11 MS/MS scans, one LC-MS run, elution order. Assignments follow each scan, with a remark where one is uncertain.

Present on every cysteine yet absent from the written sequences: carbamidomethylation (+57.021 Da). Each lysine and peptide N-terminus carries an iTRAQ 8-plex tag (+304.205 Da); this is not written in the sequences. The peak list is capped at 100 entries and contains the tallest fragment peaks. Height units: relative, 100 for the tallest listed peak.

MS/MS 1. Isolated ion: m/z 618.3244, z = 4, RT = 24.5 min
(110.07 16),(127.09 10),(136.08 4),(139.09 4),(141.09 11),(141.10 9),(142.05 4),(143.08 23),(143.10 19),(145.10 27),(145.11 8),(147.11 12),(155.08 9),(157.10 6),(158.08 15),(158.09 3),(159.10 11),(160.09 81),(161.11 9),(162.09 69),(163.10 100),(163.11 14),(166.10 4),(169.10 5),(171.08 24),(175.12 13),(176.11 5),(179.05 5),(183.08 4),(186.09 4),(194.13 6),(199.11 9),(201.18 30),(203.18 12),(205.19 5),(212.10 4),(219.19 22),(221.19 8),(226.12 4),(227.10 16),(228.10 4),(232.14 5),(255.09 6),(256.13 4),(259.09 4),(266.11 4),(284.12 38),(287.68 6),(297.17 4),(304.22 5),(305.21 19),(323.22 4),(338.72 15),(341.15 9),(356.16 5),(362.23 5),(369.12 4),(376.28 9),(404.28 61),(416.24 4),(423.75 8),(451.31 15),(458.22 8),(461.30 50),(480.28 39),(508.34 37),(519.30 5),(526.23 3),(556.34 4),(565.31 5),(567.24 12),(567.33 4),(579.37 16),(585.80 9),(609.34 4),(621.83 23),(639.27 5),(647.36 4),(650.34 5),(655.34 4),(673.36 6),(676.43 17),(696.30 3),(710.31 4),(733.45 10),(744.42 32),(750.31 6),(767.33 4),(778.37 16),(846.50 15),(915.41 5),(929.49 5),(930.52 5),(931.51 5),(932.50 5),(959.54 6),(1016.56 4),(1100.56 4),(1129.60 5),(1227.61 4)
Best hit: TGPP(+15.99)GPSGISGP(+15.99)P(+15.99)GP(+15.99)P(+15.99)GPAGK
Estimated confidence: 30%
Lower-ranked matches: -
Assigned peaks:
- tag ion, 305.21
- y4^2, 338.72
- y6^2, 423.75
- y1, 451.31
- y7^2, 480.28
- y2, 508.34
- y9^2, 565.31
- y3, 579.37
- y10^2, 621.83
- y11^2, 650.34
- y4, 676.43
- y5, 733.45
- y6, 846.50
- y7, 959.54
- y8, 1016.56
- y9, 1129.60

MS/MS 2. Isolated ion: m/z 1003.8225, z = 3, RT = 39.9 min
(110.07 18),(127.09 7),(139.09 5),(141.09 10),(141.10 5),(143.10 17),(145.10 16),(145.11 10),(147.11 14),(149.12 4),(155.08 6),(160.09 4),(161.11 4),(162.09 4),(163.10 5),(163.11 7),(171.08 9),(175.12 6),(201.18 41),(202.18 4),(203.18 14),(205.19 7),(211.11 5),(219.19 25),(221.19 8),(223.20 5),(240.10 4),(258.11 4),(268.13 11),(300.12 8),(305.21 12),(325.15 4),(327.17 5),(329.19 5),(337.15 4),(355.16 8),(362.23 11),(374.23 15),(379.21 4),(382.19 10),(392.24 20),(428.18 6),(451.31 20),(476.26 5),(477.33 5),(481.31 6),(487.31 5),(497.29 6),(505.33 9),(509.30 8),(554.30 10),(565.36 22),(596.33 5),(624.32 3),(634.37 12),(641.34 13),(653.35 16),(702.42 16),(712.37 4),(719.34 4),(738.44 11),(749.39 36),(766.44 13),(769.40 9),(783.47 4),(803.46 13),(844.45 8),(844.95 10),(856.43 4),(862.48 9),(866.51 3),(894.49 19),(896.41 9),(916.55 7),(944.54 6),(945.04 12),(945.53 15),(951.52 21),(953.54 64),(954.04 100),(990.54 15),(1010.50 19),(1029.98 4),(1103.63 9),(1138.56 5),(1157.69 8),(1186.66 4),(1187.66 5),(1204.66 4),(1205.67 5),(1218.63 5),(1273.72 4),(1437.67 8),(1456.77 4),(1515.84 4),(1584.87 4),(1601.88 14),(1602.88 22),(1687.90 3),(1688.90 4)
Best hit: GFSGLQGPP(+15.99)GPP(+15.99)GSP(+15.99)GEQGPSGASGPAGPR
Estimated confidence: 65%
Lower-ranked matches: -
Assigned peaks:
- y1, 175.12
- y3, 329.19
- b1, 362.23
- a2, 481.31
- y5, 497.29
- b2, 509.30
- y6, 554.30
- b3, 596.33
- y7-NH3, 624.32
- y7, 641.34
- b4, 653.35
- y8, 712.37
- y16^2, 719.34
- a5, 738.44
- b5, 766.44
- y9, 769.40
- y10, 856.43
- a6, 866.51
- b6, 894.49
- y20^2, 896.41
- b7, 951.52
- y12, 1010.50
- y23^2, 1029.98
- y13, 1138.56
- b10, 1218.63
- y16, 1437.67

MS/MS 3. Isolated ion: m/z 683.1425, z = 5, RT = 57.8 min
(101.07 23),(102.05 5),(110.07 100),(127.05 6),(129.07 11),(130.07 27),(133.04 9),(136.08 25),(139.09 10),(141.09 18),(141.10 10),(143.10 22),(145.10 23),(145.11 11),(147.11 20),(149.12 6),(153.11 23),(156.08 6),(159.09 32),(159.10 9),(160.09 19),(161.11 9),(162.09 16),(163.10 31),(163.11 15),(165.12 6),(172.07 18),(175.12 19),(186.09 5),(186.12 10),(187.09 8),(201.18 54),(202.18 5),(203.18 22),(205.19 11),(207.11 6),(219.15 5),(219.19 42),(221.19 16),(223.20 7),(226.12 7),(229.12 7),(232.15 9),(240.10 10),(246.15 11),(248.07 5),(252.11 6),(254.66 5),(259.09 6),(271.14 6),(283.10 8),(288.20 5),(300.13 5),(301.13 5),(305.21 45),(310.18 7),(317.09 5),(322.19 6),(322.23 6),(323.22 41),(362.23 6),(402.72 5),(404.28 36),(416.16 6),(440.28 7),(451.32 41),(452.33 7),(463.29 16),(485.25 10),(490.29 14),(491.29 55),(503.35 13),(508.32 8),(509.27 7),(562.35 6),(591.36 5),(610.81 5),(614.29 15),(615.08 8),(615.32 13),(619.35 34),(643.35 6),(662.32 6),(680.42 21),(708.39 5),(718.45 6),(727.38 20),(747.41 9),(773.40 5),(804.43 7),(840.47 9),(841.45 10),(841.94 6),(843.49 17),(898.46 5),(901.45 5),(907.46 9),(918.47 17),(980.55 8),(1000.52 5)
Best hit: WQQGNVFSCSVMHEALHNHYTQK as its M+2 isotope
Estimated confidence: 95%
Lower-ranked matches: -
Modified residues: only the fixed ones
Matched intensity: 34%
Order not shown by the fragments: V6-M12, H13-E14, A15-N18, T21-Q22
Assigned peaks:
- immonium Q, 101.07
- immonium E, 102.05
- immonium H, 110.07
- immonium C(cam), 133.04
- immonium Y, 136.08
- immonium W, 159.09
- internal GNV, 271.14
- internal QGN, 300.13
- internal ALH, 322.19
- y1, 451.32
- a1, 463.29
- b1, 491.29
- y2-NH3, 562.35
- a2, 591.36
- b2, 619.35
- y3, 680.42
- y9^2, 708.39
- b3, 747.41
- b4, 804.43
- y11^2, 841.45
- y4, 843.49
- y12-NH3^2, 898.46
- b5-NH3, 901.45
- b5, 918.47
- y5, 980.55
- b6-NH3, 1000.52

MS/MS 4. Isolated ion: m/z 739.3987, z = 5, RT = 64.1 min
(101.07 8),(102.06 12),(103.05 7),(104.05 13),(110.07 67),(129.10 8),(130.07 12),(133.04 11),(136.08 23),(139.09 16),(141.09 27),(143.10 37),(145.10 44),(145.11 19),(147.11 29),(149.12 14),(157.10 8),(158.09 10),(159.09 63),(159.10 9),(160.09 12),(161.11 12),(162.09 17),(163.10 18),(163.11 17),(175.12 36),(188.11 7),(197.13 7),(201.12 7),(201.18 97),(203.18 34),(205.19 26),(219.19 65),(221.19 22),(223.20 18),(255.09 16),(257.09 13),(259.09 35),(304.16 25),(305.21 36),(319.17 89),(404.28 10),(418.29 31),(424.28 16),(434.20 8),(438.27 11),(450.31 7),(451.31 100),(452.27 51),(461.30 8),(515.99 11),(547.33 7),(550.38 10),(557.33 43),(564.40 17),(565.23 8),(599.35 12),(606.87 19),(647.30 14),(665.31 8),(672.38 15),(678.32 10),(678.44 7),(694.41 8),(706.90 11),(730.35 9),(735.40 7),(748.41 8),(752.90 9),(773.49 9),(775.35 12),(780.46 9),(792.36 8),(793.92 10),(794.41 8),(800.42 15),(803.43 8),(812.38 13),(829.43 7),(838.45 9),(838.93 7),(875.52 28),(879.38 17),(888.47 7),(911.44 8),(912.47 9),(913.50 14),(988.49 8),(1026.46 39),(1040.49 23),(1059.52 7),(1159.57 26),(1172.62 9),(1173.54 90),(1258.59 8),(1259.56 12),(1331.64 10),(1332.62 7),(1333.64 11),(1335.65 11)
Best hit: LVRPEVDVMCTAFHDNEETFLKK as its M+2 isotope
Estimated confidence: 65%
Lower-ranked matches: -
Assigned peaks:
- immonium E, 102.06
- immonium M, 104.05
- immonium H, 110.07
- immonium C(cam), 133.04
- b1, 418.29
- y1, 451.31
- b7^2, 557.33
- b8^2, 606.87
- b9^2, 672.38
- y6-H2O^2, 678.44
- b16^3, 730.35
- parent-H2O^5, 735.40
- b11-H2O^2, 793.92
- b11-NH3^2, 794.41
- b12-H2O^2, 829.43
- b12^2, 838.45
- b17^2, 1159.57

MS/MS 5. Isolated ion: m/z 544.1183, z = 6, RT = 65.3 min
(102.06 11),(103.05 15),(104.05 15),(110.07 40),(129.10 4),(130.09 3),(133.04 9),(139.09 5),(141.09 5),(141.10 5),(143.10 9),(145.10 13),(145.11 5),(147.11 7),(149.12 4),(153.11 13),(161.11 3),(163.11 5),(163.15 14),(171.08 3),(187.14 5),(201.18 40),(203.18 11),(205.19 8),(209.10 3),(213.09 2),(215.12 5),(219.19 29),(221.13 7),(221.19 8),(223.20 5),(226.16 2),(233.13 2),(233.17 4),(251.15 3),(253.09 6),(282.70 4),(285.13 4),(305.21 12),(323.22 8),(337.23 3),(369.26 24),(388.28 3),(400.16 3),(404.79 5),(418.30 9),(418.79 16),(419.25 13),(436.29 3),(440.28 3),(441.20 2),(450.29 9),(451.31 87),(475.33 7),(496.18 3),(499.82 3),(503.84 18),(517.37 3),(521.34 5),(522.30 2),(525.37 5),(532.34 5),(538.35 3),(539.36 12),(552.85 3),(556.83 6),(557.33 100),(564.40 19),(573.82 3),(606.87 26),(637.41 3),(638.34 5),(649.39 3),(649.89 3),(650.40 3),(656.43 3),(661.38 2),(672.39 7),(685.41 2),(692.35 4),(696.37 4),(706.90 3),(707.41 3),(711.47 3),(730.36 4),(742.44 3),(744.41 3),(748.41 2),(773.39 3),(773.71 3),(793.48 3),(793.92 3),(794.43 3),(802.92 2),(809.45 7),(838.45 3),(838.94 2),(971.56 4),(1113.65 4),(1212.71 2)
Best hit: LVRPEVDVMCTAFHDNEETFLK as its M+1 isotope
Estimated confidence: 95%
Lower-ranked matches: -
Modified residues: only the fixed ones
Matched intensity: 46%
From protein: Albumin (ALB, P02768)
Position in protein: 139-160
Species: Homo sapiens
Order not shown by the fragments: P4-E5, C10-T11, F13-D15, E17-T19
Assigned peaks:
- immonium E, 102.06
- immonium M, 104.05
- immonium H, 110.07
- immonium C(cam), 133.04
- y1^2, 226.16
- internal HD, 253.09
- y2^2, 282.70
- internal FH, 285.13
- b3^2, 337.23
- internal FHD, 400.16
- b1, 418.30
- internal PEVD, 441.20
- b5^2, 450.29
- y1, 451.31
- internal HDNE, 496.18
- b6^2, 499.82
- b2, 517.37
- b7^2, 557.33
- y2, 564.40
- b8^2, 606.87
- b3-NH3, 656.43
- b9^2, 672.39
- b15^3, 692.35
- y3, 711.47
- b16^3, 730.36
- b11-H2O^2, 793.92
- b11-H2O^2+i, 794.43
- b11^2, 802.92
- b12^2, 838.45
- b7, 1113.65
- b8, 1212.71

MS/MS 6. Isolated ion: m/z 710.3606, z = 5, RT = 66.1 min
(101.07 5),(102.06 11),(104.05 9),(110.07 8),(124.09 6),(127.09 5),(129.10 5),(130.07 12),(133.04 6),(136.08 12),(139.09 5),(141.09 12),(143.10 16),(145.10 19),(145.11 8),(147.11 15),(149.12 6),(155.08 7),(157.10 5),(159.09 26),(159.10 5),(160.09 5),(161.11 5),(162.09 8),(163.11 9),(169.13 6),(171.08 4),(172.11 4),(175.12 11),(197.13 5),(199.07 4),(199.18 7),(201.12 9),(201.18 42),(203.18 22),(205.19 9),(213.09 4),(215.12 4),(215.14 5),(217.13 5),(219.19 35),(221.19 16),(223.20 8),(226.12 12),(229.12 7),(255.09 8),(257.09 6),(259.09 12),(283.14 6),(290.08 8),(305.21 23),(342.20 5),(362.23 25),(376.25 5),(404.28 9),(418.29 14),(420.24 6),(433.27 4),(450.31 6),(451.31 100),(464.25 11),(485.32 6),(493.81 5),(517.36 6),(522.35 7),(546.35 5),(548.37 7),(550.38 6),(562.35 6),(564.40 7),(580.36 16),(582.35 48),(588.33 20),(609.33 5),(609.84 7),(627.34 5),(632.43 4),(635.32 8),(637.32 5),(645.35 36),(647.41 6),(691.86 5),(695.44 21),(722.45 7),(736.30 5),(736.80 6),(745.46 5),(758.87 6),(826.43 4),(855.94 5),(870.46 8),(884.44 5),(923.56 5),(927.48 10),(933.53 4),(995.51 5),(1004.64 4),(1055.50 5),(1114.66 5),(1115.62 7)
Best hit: GPEGPQGPP(+15.99)GHQGPPGPDECEILDIIMK as its M+1 isotope
Estimated confidence: 70%
Lower-ranked matches: GPEGPQGPPGHQGPP(+15.99)GPDECEILDIIMK as its M+1 isotope (5%)
Positional isomers that this scan does not fully resolve.
Assigned peaks for the first candidate:
- immonium Q, 101.07
- immonium E, 102.06
- immonium M, 104.05
- immonium H, 110.07
- immonium C(cam), 133.04
- internal GPQ, 283.14
- tag ion, 305.21
- internal ILD, 342.20
- b1, 362.23
- y1, 451.31
- y2, 582.35
- b3, 588.33
- b4-H2O, 627.34
- b4, 645.35
- y3, 695.44
- b13^2, 758.87
- b15^2, 855.94
- b6, 870.46
- b16^2, 884.44
- y5, 923.56
- b7, 927.48

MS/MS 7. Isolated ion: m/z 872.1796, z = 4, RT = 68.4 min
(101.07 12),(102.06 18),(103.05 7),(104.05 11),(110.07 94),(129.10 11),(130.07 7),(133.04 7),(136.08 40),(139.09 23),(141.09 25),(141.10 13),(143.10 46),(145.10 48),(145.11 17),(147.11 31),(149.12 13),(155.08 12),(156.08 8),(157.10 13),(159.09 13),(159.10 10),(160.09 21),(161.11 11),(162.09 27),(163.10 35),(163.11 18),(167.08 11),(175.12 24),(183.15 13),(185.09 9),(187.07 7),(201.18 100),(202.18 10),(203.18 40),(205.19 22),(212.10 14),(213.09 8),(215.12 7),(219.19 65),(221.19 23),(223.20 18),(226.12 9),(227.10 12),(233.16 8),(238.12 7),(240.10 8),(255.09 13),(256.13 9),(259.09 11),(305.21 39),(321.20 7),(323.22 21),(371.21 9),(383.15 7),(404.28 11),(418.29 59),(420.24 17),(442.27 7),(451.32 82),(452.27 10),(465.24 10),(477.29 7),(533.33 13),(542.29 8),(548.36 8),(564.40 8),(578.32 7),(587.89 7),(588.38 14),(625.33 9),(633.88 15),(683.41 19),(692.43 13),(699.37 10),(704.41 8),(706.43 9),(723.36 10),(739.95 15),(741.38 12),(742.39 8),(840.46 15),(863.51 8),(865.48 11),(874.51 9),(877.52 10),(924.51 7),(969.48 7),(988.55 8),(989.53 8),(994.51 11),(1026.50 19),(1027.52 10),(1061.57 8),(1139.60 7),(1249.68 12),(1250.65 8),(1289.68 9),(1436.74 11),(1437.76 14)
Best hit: DFSSVEGVSMEPGTFN(+0.98)VFPCYQLHK as its M+1 isotope
Estimated confidence: 50%
Lower-ranked matches: DFSSVEGVSMEPGTFNVFPCYQLHK as its M+2 isotope (20%); DFSSVEGVSMEPGTFNVFPCYQ(+0.98)LHK as its M+1 isotope (5%)
Deamidation and a 13C precursor both add about 1 Da.
Assigned peaks for the first candidate:
- immonium Q, 101.07
- immonium E, 102.06
- immonium M, 104.05
- immonium H, 110.07
- immonium C(cam), 133.04
- immonium Y, 136.08
- b1, 420.24
- y1, 451.32
- y2, 588.38
- y7^2, 625.33
- b4-H2O, 723.36
- b4, 741.38
- b5, 840.46
- b6, 969.48
- b7, 1026.50
- y7, 1249.68

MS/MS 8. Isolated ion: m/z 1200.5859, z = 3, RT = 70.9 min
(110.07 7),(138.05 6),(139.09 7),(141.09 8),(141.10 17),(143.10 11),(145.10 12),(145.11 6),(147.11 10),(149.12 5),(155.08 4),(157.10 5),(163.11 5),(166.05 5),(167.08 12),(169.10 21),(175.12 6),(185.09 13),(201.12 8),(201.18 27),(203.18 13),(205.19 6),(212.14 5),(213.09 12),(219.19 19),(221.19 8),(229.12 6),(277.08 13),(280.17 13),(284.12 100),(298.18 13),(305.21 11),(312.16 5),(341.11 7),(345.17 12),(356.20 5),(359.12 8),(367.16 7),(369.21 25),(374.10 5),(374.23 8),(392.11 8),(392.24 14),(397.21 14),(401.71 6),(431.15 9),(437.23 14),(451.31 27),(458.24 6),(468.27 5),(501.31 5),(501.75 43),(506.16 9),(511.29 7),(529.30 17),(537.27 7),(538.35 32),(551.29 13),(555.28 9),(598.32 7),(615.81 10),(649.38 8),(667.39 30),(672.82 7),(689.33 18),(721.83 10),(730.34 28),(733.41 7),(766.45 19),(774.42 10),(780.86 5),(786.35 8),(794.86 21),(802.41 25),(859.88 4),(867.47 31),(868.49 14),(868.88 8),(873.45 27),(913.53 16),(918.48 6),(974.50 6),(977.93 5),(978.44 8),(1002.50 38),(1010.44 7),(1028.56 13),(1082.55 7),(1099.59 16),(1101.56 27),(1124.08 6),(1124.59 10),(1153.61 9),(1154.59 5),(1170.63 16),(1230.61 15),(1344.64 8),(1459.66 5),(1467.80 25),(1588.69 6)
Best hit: SHCIAEVENDEM(+15.99)PADLPSLAADFVESK as its M+1 isotope
Estimated confidence: 65%
Lower-ranked matches: SHCIAEVENDEMP(+15.99)ADLPSLAADFVESK as its M+1 isotope (30%)
Positional isomers that this scan does not fully resolve.
From protein: Albumin (ALB, P02768)
Position in protein: 311-337
Species: Homo sapiens
Assigned peaks for the first candidate:
- immonium H, 110.07
- internal PA-CO, 141.10
- internal PS-CO, 157.10
- internal PS-H2O, 167.08
- internal PA, 169.10
- internal PS, 185.09
- internal SL, 201.12
- internal EV, 229.12
- internal EM(+15.99), 277.08
- internal LPS-H2O, 280.17
- internal PAD, 284.12
- internal LPS, 298.18
- tag ion, 305.21
- internal END-H2O, 341.11
- b3^2, 345.17
- internal END, 359.12
- internal PSLA, 369.21
- internal DEM(+15.99)-H2O, 374.10
- internal DEM(+15.99), 392.11
- b1, 392.24
- internal PADL, 397.21
- b4^2, 401.71
- internal M(+15.99)PAD, 431.15
- b5^2, 437.23
- y1, 451.31
- a2, 501.31
- b6^2, 501.75
- internal NDEM(+15.99), 506.16
- b2-H2O, 511.29
- b2, 529.30
- y2, 538.35
- b7^2, 551.29
- b8^2, 615.81
- y3-H2O, 649.38
- y3, 667.39
- b9^2, 672.82
- b3, 689.33
- b10-NH3^2, 721.83
- b10^2, 730.34
- y4, 766.45
- a4, 774.42
- b11-NH3^2, 786.35
- b11^2, 794.86
- b4, 802.41
- b12-NH3^2, 859.88
- b5, 873.45
- y5, 913.53
- a6, 974.50
- b6, 1002.50
- y6, 1028.56
- y7-NH3, 1082.55
- y7, 1099.59
- b7, 1101.56
- y8-NH3, 1153.61
- y8, 1170.63
- b8, 1230.61
- b9, 1344.64
- b10, 1459.66
- y11, 1467.80

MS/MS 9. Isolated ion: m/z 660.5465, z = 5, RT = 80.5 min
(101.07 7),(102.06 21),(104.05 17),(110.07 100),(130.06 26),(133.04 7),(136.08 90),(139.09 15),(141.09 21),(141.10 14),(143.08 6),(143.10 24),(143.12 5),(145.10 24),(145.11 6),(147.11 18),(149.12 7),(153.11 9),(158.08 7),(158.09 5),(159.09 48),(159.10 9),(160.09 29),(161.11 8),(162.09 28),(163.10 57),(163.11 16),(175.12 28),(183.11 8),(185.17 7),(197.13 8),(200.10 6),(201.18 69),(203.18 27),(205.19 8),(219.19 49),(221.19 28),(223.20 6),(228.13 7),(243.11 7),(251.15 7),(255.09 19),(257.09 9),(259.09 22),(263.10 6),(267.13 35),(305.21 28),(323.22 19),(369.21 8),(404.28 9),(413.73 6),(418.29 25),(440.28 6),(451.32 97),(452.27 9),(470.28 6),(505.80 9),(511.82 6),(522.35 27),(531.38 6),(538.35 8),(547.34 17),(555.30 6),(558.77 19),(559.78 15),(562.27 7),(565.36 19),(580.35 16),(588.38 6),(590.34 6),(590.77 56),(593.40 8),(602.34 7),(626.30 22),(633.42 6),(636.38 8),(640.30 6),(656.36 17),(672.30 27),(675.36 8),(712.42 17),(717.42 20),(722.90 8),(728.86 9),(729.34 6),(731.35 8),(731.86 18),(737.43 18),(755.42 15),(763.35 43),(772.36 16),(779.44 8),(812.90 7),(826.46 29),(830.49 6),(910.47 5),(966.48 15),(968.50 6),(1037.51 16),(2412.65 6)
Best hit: RM(+15.99)PCAEDYLSVVLNQLCVLHEK
Estimated confidence: 30%
Lower-ranked matches: RMP(+15.99)CAEDYLSVVLNQLCVLHEK (10%)
Positional isomers that this scan does not fully resolve.
Assigned peaks for the first candidate:
- immonium Q, 101.07
- immonium E, 102.06
- immonium M, 104.05
- immonium H, 110.07
- immonium C(cam), 133.04
- immonium Y, 136.08
- tag ion, 305.21
- y1, 451.32
- y2, 580.35
- b2-H2O, 590.34
- b7^2, 590.77
- b8^2, 672.30
- y3, 717.42
- y9^2, 722.90
- b9^2, 728.86
- b10-H2O^2, 763.35
- b10^2, 772.36
- y10^2, 779.44
- b11-H2O^2, 812.90
- y4, 830.49

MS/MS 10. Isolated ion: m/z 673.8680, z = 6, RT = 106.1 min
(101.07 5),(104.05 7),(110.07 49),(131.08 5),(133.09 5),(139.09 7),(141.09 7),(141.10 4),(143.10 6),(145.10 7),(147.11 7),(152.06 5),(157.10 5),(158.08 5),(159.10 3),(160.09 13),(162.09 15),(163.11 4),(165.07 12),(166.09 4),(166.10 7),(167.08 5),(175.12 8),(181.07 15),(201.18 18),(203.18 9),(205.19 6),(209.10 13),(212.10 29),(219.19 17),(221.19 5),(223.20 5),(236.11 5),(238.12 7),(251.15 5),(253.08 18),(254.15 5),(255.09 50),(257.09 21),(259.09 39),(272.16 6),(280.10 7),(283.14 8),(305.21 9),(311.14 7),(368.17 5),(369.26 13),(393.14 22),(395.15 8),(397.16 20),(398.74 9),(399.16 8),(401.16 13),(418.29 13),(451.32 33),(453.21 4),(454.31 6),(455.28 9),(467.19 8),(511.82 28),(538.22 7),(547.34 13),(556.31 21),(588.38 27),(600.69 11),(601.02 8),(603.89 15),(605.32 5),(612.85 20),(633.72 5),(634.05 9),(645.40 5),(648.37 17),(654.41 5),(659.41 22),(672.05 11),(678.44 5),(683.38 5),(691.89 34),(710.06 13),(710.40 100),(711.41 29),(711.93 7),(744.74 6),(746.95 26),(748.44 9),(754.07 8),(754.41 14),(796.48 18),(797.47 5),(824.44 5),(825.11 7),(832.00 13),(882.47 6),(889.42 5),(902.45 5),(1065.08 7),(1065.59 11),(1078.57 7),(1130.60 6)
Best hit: KVADALTNAVAHVDDMPN(+0.98)ALSALSDLHAHK
Estimated confidence: 55%
Lower-ranked matches: KVADALTNAVAHVDDMPNALSALSDLHAHK as its M+1 isotope (30%)
Deamidation and a 13C precursor both add about 1 Da.
From protein: Hemoglobin subunit alpha (HBA1, P69905)
Position in protein: 62-91
Species: Homo sapiens
Assigned peaks for the first candidate:
- immonium M, 104.05
- immonium H, 110.07
- internal AH, 209.10
- internal LH, 251.15
- internal ALS-H2O, 254.15
- internal ALS, 272.16
- tag ion, 305.21
- b1^2, 369.26
- y4^2, 398.74
- y1, 451.32
- internal SDLH, 453.21
- b3^2, 454.31
- y5^2, 455.28
- internal HVDD, 467.19
- b4^2, 511.82
- b5^2, 547.34
- y7^2, 556.31
- y2, 588.38
- b12^3, 600.69
- b6^2, 603.89
- y8^2, 612.85
- b13^3, 633.72
- b13^3+i, 634.05
- b7-H2O^2, 645.40
- y9^2, 648.37
- b7^2, 654.41
- y3, 659.41
- b14^3, 672.05
- y10-NH3^2, 683.38
- y10^2, 691.89
- b15^3, 710.40
- b9^2, 746.95
- y11^2, 748.44
- b16^3, 754.07
- b16^3+i, 754.41
- y4, 796.48
- b11^2, 832.00
- b15^2, 1065.08
- b15^2+i, 1065.59
- b16^2, 1130.60

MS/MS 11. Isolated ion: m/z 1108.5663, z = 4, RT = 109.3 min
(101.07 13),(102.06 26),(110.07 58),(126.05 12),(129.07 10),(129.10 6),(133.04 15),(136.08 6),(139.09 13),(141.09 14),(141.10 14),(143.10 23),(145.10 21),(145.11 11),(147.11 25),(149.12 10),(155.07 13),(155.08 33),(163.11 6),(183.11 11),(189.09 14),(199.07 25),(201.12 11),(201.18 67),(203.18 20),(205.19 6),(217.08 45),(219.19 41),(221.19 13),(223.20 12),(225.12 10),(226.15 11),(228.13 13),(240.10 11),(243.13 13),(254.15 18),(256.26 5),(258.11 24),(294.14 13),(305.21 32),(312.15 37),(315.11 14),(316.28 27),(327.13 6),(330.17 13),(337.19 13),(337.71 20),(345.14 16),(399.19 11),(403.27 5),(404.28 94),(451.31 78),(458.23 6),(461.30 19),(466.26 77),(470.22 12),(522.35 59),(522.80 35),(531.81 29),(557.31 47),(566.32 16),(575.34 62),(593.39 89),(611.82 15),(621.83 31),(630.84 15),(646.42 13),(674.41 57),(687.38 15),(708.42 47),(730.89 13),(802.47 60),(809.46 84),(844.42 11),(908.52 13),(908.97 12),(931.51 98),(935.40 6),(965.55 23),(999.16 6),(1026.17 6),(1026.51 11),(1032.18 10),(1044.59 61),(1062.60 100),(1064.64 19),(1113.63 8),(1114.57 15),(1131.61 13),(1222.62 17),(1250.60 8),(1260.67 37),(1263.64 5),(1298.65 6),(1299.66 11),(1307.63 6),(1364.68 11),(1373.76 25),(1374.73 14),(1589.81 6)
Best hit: VGNVQELSELSEQVLETLHDAMHETLCPGVTDAAK as its M+2 isotope
Estimated confidence: 95%
Lower-ranked matches: -
Modified residues: only the fixed ones
Matched intensity: 67%
From protein: Collagen alpha-3(VI) chain (COL6A3, P12111)
Position in protein: 1799-1833
Species: Homo sapiens
Order not shown by the fragments: S11-E12, Q13-L15, E16-A21, M22-T25
Assigned peaks:
- immonium Q, 101.07
- immonium E, 102.06
- immonium H, 110.07
- immonium C(cam), 133.04
- internal PG, 155.08
- internal LS-H2O, 183.11
- internal SE-CO, 189.09
- internal SE-H2O, 199.07
- internal LS, 201.12
- internal SE, 217.08
- internal EL-H2O, 225.12
- internal VQ, 228.13
- internal QE-H2O, 240.10
- internal EL, 243.13
- internal PGV, 254.15
- internal QE, 258.11
- tag ion, 305.21
- internal ELS-H2O, 312.15
- internal CPG, 315.11
- internal SEQ-H2O, 327.13
- internal ELS, 330.17
- internal SEQ, 345.14
- b1, 404.28
- y1, 451.31
- b2, 461.30
- internal PGVTD, 470.22
- y2, 522.35
- y8-H2O^2, 522.80
- y8^2, 531.81
- b3, 575.34
- y3, 593.39
- y9^2, 611.82
- a4, 646.42
- b4, 674.41
- y4, 708.42
- b5, 802.47
- y5, 809.46
- y6, 908.52
- b6, 931.51
- y7, 965.55
- b25^3, 1032.18
- b7, 1044.59
- y8, 1062.60
- b8-H2O, 1113.63
- b8, 1131.61
- y9, 1222.62
- y20^2, 1250.60
- b9, 1260.67
- b21^2, 1298.65
- b10, 1373.76
- b12, 1589.81

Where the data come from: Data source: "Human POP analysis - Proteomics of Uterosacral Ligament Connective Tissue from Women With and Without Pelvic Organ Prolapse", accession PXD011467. Origin (species): Homo sapiens. Experimental condition: material: uterosacral ligament connective tissue. Peptides were produced with trypsin as the protease. Mass spectrometer: Q Exactive.